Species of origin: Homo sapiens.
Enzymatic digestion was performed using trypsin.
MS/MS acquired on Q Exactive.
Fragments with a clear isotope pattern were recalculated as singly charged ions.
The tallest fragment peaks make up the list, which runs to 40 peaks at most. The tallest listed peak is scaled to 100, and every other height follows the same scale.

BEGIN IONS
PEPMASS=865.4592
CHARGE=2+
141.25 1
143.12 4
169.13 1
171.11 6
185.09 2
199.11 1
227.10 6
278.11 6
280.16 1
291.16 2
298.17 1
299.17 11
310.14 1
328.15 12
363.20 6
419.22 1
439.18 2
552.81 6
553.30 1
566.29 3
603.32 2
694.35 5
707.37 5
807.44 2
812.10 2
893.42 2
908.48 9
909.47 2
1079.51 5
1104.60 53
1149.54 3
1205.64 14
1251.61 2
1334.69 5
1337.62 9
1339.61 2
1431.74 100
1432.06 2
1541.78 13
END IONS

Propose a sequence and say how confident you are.
VAQPETPVTLQFQGSK
Estimated probability: 0.99
Other possibilities: none found

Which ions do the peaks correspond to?
y3 291.16; y4 419.22; y5 566.29; y6 694.35; y7 807.44; y8 908.48; y10 1104.60; y10^2 552.81; y11 1205.64; y11^2 603.32; y12 1334.69; y13 1431.74; b2 171.11; b3 299.17; y13-H2O^2 707.37; y14-H2O 1541.78; a2 143.12; int. TP 199.11; int. PE 227.10; int. TPV-H2O 280.16; int. TPV 298.17; int. PET-H2O 310.14; int. PET 328.15

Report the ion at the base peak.
The ion observed at m/z 1431.74 is y13. It represents the last 13 residues (PETPVTLQFQGSK), charge 1+.

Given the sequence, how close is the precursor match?
Calc. m/z 865.4596, error -0.5 ppm.